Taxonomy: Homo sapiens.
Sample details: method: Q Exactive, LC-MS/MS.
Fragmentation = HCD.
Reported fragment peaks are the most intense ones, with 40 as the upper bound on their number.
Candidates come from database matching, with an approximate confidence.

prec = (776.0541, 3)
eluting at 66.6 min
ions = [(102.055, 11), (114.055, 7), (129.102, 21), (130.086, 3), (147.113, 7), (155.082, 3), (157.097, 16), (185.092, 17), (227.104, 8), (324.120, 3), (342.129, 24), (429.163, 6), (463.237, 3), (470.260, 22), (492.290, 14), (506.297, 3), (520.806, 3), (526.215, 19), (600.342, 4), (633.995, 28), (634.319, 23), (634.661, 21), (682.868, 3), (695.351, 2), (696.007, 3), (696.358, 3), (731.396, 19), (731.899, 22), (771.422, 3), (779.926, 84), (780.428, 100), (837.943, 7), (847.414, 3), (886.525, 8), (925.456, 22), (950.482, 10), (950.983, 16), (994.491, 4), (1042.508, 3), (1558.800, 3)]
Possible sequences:
1. [+42.0106]-AEPSPEDPPPTLKPETQPPEK: 90%
Monoisotopic mass: 2325.1376 Da
Bonds covered: 9 of 20
From protein: PHD finger protein 23 (PHF23, Q9BUL5)
Protein's organism: Homo sapiens
Residues the ladder does not order: P3-S4, P5-D7, P10-K13, P14-Q17, P18-E20
Fragment ions:
102.055: E immonium
114.055: b1
129.102: y1-H2O
130.086: y1-NH3
147.113: y1
324.120: int(PED-H2O)
342.129: int(PED)
429.163: int(SPED)
463.237: y8++
470.260: y4
506.297: int(PPPTL)
526.215: int(PSPED)
682.868: y12++
695.351: y19+++
731.396: y13++
731.899: y13++ M+1
771.422: y14-NH3++
779.926: y14++
780.428: y14++ M+1
925.456: y8
950.482: y17++
950.983: y17++ M+1